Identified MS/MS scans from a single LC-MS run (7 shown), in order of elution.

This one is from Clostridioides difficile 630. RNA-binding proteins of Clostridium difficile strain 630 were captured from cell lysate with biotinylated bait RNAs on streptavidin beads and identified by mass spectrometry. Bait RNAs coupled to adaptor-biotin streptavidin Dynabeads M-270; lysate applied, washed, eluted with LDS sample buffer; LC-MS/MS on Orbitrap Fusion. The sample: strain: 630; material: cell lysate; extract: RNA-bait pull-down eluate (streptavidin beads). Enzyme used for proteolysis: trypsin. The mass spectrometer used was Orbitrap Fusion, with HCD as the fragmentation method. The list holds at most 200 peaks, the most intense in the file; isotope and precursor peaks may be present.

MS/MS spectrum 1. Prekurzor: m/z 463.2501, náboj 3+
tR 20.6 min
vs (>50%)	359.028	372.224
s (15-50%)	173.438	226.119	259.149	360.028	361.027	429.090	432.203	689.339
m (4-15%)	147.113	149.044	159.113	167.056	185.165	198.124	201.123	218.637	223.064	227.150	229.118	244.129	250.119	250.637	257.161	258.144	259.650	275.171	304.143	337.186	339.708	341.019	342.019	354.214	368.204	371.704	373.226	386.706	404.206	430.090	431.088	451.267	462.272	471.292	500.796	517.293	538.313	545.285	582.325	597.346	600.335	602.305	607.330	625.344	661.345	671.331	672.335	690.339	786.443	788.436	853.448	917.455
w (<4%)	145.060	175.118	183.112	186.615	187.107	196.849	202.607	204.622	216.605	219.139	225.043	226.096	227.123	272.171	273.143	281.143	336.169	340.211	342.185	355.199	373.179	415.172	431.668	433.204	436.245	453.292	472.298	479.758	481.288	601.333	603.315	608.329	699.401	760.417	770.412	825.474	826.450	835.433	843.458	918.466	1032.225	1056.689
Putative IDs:
  M(+15.99)RQIGSVEVPQK - 0.99
Calculated mass: 1386.7289 Da | Matched intensity: 47%
Peak identities:
mz,ion
147.113,y1
275.171,y2
372.224,y3
186.615,y3++
471.292,y4
600.335,y5
699.401,y6
843.458,y8
304.143,b2
432.203,b3
216.605,b3++
545.285,b4
273.143,b4++
602.305,b5
689.339,b6
917.455,b8
257.161,y2-H2O
258.144,y2-NH3
354.214,y3-H2O
355.199,y3-NH3
582.325,y5-H2O
368.204,b3-CH4SO
415.172,b3-NH3
481.288,b4-CH4SO
538.313,b5-CH4SO
625.344,b6-CH4SO
671.331,b6-H2O
336.169,b6-H2O++
853.448,b8-CH4SO
404.206,a3
517.293,a4
661.345,a6
226.119,internal GSV-H2O
244.129,internal GSV
227.123,internal GSV-H2O M+1
373.226,y3 M+1
433.204,b3 M+1
472.298,y4 M+1
601.333,y5 M+1
672.335,b6-H2O M+1
690.339,b6 M+1
918.466,b8 M+1

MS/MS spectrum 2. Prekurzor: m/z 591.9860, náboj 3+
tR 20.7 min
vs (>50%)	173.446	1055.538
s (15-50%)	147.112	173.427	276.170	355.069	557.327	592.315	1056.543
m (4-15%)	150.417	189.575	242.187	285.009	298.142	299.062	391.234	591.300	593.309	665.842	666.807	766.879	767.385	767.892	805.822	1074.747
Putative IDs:
  IKSDFKPTGDQPEAIK - 0.90
Calculated mass: 1772.9309 Da | Matched intensity: 37%
Peak identities:
mz,ion
147.112,y1
557.327,y5
1055.538,y10
665.842,y12++
766.879,y14++
242.187,b2
767.385,y14++ M+1
767.892,y14++ M+2
1056.543,y10 M+1

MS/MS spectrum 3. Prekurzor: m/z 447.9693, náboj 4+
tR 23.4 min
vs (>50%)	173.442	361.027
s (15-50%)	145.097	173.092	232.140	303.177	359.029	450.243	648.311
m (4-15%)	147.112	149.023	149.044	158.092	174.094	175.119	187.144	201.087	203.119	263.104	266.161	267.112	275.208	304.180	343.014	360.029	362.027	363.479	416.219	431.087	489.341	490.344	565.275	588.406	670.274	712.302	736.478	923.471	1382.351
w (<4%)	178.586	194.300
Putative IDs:
  M(+15.99)FEHKIFKM(+15.99)DFAGR - 0.90
Calculated mass: 1787.8487 Da | Matched intensity: 27%
Peak identities:
mz,ion
175.119,y1
232.140,y2
303.177,y3
450.243,y4
565.275,y5
712.302,y6
158.092,y1-NH3
648.311,y6-CH4SO
923.471,y8-CH4SO
267.112,a2
304.180,y3 M+1

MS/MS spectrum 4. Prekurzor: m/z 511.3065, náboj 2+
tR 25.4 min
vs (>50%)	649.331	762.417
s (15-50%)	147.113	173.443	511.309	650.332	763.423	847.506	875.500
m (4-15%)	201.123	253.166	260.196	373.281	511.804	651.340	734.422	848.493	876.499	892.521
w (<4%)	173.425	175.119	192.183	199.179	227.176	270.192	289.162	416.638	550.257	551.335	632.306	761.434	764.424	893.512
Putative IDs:
  IRTYDLLK - 0.95
Calculated mass: 1020.5968 Da | Matched intensity: 77%
Peak identities:
mz,ion
147.113,y1
260.196,y2
373.281,y3
270.192,b2
649.331,b5
762.417,b6
875.500,b7
253.166,b2-NH3
632.306,b5-NH3
734.422,a6
847.506,a7
511.309,p++
199.179,internal LL-CO
227.176,internal LL
650.332,b5 M+1
651.340,b5 M+2
763.423,b6 M+1
764.424,b6 M+2
876.499,b7 M+1

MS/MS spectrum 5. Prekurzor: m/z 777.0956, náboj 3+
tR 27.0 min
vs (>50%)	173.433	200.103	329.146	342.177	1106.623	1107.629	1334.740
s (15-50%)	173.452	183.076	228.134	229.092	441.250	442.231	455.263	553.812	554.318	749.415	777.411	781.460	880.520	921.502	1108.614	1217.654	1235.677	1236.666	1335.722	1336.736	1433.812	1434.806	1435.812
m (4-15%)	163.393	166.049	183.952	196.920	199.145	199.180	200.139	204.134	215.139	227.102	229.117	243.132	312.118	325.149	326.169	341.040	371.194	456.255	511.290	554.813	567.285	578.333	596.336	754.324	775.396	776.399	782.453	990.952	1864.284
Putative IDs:
  AQELINNIVVEPEVGKTYKGK - 0.99
Calculated mass: 2328.2689 Da | Matched intensity: 68%
Peak identities:
mz,ion
204.134,y2
596.336,y5
781.460,y7
880.520,y8
1106.623,y10
553.812,y10++
1235.677,y11
1334.740,y12
1433.812,y13
200.103,b2
329.146,b3
442.231,b4
578.333,y5-H2O
1217.654,y11-H2O
183.076,b2-NH3
312.118,b3-NH3
199.145,internal VV
200.139,internal IN-CO
215.139,internal EL-CO
227.102,internal EP
228.134,internal IN
229.092,internal NN
229.117,internal VE
243.132,internal EL
326.169,internal VEP
342.177,internal INN
371.194,internal QEL
441.250,internal NNIV
455.263,internal LINN
511.290,internal PEVGK
554.318,y10++ M+1
1107.629,y10 M+1
1434.806,y13 M+1
1435.812,y13 M+2

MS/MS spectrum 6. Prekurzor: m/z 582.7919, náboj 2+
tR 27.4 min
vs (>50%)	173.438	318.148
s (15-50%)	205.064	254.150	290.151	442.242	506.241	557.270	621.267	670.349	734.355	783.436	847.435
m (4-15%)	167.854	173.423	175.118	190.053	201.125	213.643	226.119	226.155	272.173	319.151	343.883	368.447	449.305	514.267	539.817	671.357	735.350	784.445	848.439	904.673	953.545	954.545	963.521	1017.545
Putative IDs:
  M(+15.99)GLLLDM(+15.99)SPR - 0.99
Calculated mass: 1163.5679 Da | Matched intensity: 69%
Peak identities:
mz,ion
175.118,y1
272.173,y2
506.241,y4
621.267,y5
734.355,y6
847.435,y7
1017.545,y9
205.064,b2
318.148,b3
442.242,y4-CH4SO
557.270,y5-CH4SO
670.349,y6-CH4SO
783.436,y7-CH4SO
953.545,y9-CH4SO
254.150,b3-CH4SO
290.151,a3
319.151,b3 M+1
671.357,y6-CH4SO M+1
784.445,y7-CH4SO M+1
848.439,y7 M+1
954.545,y9-CH4SO M+1

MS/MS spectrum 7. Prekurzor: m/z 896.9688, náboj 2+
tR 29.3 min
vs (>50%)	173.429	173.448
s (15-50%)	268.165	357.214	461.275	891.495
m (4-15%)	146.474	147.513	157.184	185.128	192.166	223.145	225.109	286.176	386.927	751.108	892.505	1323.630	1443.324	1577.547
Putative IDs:
  ATLALSDETPGYIVNTK - 0.90
Calculated mass: 1791.9254 Da | Matched intensity: 34%
Peak identities:
mz,ion
461.275,y4
891.495,y8
286.176,b3
357.214,b4
268.165,b3-H2O
892.505,y8 M+1